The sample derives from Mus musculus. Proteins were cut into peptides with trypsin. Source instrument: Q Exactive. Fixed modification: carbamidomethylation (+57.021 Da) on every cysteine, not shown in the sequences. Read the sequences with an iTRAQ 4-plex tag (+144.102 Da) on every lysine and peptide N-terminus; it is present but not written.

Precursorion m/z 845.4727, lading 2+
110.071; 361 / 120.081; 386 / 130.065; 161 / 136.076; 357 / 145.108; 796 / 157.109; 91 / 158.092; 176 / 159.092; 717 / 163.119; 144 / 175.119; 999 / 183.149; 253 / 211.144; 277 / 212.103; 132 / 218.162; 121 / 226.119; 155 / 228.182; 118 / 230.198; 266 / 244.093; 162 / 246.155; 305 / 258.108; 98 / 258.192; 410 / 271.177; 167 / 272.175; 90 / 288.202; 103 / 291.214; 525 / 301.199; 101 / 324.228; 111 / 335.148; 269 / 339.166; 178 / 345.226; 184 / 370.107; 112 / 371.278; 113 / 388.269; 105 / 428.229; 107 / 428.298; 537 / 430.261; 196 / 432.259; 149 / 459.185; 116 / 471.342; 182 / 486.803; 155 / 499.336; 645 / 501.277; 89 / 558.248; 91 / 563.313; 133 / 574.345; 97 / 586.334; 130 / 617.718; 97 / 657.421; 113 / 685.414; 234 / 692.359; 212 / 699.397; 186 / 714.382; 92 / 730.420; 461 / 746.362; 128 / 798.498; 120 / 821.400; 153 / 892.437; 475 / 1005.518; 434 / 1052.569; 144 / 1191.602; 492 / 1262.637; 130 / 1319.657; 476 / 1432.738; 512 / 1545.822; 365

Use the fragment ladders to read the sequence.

Given a precursor m/z of 845.4727 and a charge of 2+, the neutral mass equals 1688.931 Da.

y-ion ladder, read starting at the C-terminus, from H2O plus a proton (19.018):
y1 175.119: +156.101 = R
y2 288.202: +113.083 = L/I
y 563.313: +275.111 = tentatively F + Q, or M(+15.99) + Q, order unknown
y 692.359: +129.046 = E
y 821.400: +129.041 = E
y 892.437: +71.037 = A
y 1005.518: +113.081 = L/I
y 1191.602: +186.084 = W
y 1262.637: +71.035 = A
y 1319.657: +57.020 = G
y 1432.738: +113.081 = L/I
Subtracting the last y ion from MH+: 257.20 = L/I with the terminal +144.10

b fragments, read from the N-terminus, starting with one proton (1.007):
b1 258.192: +257.185 = L/I with the terminal +144.10
b2 371.278: +113.086 = L/I
b3 428.298: +57.020 = G
b4 499.336: +71.038 = A
b5 685.414: +186.078 = W
b6 798.498: +113.084 = L/I

Putting the steps together: LLGAWLAEE<gap 275.111>LR. This is not a full sequence. Leu and Ile weigh the same, so both are written L.

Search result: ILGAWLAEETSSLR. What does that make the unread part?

275.111 Da is TSS, whose residues add up to 275.112.
The whole peptide comes to 1688.922 Da, against 1688.931 measured.

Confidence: 0.90
Peak labels:
tag ion 145.108
y1-H2O 157.109
y1-NH3 158.092
imm. W 159.092
y1 175.119
a1 230.198
b1 258.192
y2-NH3 271.177
y2 288.202
b2 371.278
LGAW internal 428.229
b3 428.298
a4 471.342
b4 499.336
y5 563.313
a5 657.421
b5 685.414
y6 692.359
b6 798.498
y7 821.400
y8 892.437
y9 1005.518
y10 1191.602
y11 1262.637
y12 1319.657
y13 1432.738